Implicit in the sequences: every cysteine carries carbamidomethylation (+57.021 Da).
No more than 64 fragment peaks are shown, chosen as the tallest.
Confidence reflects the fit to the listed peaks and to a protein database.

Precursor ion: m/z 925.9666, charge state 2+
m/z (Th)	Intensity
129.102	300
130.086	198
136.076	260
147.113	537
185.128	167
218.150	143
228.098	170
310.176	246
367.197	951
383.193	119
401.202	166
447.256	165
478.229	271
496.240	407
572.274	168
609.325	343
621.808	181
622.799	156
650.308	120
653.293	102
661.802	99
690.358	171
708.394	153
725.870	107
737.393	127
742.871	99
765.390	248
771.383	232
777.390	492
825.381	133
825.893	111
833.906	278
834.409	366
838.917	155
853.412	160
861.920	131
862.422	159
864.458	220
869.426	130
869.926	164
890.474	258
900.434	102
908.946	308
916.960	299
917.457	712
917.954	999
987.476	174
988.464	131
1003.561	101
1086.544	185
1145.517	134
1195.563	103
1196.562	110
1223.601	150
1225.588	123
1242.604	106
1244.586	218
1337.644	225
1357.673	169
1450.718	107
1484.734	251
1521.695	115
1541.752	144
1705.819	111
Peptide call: LASELNHVQEVLEGYK + a sodium ion in place of a proton (+21.982 Da) (site open)
Confidence: fairly confident, 90%
Observed mass: 1849.919 Da
Ions assigned:
ion	m/z
precursor-NH3(2+) 13C	917.954
y3	367.197
precursor-NH3(2+)	917.457
y1	147.113
y4	496.240
y14(2+) 13C	834.409
y5	609.325
y1-H2O	129.102
precursor-H2O(2+)	916.960
y14(2+)	833.906
y4-H2O	478.229
imm(Y)	136.076
b13	1484.734
b7	765.390
y2	310.176
b14(2+)	771.383
y11	1337.644
b8	864.458
y1-NH3	130.086
y9	1086.544
b11(2+)	621.808
y8	987.476
b10(2+)	572.274
b2	185.128
b4	401.202
y15(2+) 13C	869.926
y6	708.394
y10	1223.601
b14	1541.752
y15(2+)	869.426
a7	737.393
b11-NH3	1225.588
b4-H2O	383.193
y12(2+)	725.870
y12	1450.718
b11	1242.604
b13(2+)	742.871

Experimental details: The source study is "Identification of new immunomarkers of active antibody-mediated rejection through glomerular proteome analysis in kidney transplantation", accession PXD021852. Biological source: Homo sapiens. The sample: material: laser-microdissected glomeruli from FFPE kidney allograft biopsy. Digestion protease: trypsin. Acquisition instrument: Orbitrap Fusion Lumos.